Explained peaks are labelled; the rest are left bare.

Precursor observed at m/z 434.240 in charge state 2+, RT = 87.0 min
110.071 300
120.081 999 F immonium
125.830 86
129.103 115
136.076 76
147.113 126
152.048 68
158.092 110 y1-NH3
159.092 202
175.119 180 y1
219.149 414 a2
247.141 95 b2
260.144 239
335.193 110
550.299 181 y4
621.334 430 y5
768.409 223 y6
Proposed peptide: VFADFLR (prob. 98%)
Modifications: none | Formula: C42H62N10O10 | Matched intensity: 67% | Backbone bonds with an ion: 4 of 6 | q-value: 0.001 | Protein: tRNA-specific 2-thiouridylase MnmA (mnmA, Q1LJ45) | Residues: 80-86 | Taxon: Cupriavidus metallidurans

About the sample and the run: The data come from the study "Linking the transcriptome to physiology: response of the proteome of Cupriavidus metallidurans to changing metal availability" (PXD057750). Sample from Cupriavidus metallidurans CH34. Conditions of this sample: medium: Tris-buffered mineral salt medium with sodium gluconate. Digestion: trypsin. Instrument: Orbitrap Exploris 480 (fragmentation by HCD).